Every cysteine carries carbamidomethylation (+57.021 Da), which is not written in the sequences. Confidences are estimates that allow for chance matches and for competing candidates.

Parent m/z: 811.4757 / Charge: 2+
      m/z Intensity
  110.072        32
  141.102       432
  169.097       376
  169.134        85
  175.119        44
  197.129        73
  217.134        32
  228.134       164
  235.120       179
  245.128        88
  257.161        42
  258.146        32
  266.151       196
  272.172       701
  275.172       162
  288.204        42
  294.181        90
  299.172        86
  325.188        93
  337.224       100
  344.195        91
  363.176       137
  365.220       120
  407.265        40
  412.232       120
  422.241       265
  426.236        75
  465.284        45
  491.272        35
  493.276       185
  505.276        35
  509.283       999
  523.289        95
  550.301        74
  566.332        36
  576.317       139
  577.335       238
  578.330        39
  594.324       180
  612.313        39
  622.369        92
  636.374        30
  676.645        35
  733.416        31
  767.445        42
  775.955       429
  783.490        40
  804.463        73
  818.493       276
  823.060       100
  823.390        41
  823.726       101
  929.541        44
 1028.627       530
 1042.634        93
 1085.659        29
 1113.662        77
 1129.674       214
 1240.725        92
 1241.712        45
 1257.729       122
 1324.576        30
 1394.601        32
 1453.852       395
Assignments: 275.172 -> y2 +QK | 412.232 -> y3 +H | 509.283 -> y4 +P | 622.369 -> y5 +I | 818.493 -> y7 +PV | 1028.627 -> y9 +PL | 1129.674 -> y10 +T | 1257.729 -> y11 +Q | 1453.852 -> y13 +PV | 775.955 -> y14(2+) +P | 169.097 -> b2 +AP | 266.151 -> b3 +P | 365.220 -> b4 +V | 493.276 -> b5 +Q | 594.324 -> b6 +T | 804.463 -> b8 +PL | 1113.662 -> b11 +PVI | 257.161 -> y2-H2O | 258.146 -> y2-NH3 | 491.272 -> y4-H2O | 767.445 -> y14-NH3(2+) | 576.317 -> b6-H2O | 141.102 -> a2 | 337.224 -> a4 | 465.284 -> a5 | 566.332 -> a6 | 169.134 -> int. PV-CO | 197.129 -> int. PV | 228.134 -> int. VQ | 235.120 -> int. PH | 294.181 -> int. PPV | 325.188 -> int. PVQ | 363.176 -> int. PHQ | 407.265 -> int. PLPV | 422.241 -> int. PPVQ | 426.236 -> int. PVQT | 523.289 -> int. PPVQT | 636.374 -> int. PVQTPL | 110.072 -> imm H
Shortlist:
1. APPVQTPLPVIPHQK, confident, 99%
Formula: C76H124N20O19
Monoisotopic mass: 1620.9352 Da
Precursor mass error: +1.0 ppm
Species: Homo sapiens

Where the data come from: Source organism: Homo sapiens. How were the ions fragmented? By HCD.